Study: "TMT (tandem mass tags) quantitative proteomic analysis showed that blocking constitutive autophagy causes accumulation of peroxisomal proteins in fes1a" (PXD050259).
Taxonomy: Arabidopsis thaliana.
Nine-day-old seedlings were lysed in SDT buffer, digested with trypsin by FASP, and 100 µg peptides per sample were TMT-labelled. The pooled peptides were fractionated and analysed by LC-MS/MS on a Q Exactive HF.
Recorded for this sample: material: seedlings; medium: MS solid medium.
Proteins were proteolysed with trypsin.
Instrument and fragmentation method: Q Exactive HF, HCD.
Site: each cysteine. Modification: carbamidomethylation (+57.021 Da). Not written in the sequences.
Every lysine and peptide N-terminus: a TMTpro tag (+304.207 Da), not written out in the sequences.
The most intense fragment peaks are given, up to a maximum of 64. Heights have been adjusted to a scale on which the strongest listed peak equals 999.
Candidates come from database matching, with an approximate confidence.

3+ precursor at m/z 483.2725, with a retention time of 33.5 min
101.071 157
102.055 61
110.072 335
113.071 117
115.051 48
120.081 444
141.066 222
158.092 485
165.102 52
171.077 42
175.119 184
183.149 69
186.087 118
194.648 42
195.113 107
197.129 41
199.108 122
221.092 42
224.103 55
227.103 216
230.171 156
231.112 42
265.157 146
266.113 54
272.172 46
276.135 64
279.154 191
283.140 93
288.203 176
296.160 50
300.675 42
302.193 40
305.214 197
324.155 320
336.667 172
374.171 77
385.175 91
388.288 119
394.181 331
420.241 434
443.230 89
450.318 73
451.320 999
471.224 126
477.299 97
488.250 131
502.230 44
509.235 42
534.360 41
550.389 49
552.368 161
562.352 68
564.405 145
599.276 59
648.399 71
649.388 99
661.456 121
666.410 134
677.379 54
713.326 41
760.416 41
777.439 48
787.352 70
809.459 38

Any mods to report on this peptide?
No, none.

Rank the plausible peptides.
DHDDPLK
Probability: 99%
Lower-ranked matches: -

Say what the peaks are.
451.320	y1
420.241	b1
110.072	imm(H)
394.181	b4^2
305.214	whole tag
279.154	b2^2
336.667	b3^2
564.405	y2
661.456	y3
385.175	b4-H2O^2
787.352	b4